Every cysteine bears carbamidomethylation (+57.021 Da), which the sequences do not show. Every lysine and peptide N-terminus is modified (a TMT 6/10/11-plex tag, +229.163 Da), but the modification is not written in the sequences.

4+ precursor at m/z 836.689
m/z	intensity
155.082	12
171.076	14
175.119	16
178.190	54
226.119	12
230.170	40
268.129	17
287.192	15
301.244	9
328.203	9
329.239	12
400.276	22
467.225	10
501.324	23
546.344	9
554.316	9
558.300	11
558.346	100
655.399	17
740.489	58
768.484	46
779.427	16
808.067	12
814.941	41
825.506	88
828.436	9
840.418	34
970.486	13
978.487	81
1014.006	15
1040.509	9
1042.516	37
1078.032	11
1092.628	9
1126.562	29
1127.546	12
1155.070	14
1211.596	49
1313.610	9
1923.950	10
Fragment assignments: 558.346 -> b4, 825.506 -> b7, 978.487 -> y19^2, 740.489 -> a6, 1211.596 -> y25^2, 768.484 -> b6, 230.170 -> tag ion, 1042.516 -> y21^2, 840.418 -> y26^3, 1126.562 -> y23^2, 501.324 -> b3, 400.276 -> b2, 268.129 -> GPP[+15.9949] internal, 655.399 -> b5, 175.119 -> y1, 1014.006 -> y20^2, 287.192 -> b1, 171.076 -> P[+15.9949]G internal, 1155.070 -> y24^2, 808.067 -> y25^3, 155.082 -> GP internal, 1127.546 -> y13, 226.119 -> GPA internal, 1078.032 -> y22^2, 558.300 -> y6, 467.225 -> P[+15.9949]GPAGA internal, 1092.628 -> b10, 1313.610 -> y15, 1040.509 -> y12
Peptide matches: {"GLTGPIGPP[+15.9949]GPAGAP[+15.9949]GDKGESGPSGP[+15.9949]AGPTGAR": "unlikely", "GLTGPIGPP[+15.9949]GPAGAP[+15.9949]GDKGESGP[+15.9949]SGPAGPTGAR": "unlikely"}
Positional isomers that this scan does not fully resolve.
Measured neutral mass: 3342.727 Da

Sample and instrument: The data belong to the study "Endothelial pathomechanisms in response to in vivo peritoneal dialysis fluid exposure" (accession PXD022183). The biological source of the sample is Homo sapiens. Micro-dissected arteriolar rings lysed in urea/thiourea/CHAPS buffer, FASP tryptic digestion, TMT 10-plex labelling, pooled, high-pH reverse-phase offline fractionation, low-pH nano-LC-MS/MS with data-dependent top-15 HCD on Orbitrap. Proteins were subjected to digestion with trypsin. The spectra come from Q Exactive, and fragmentation was by HCD.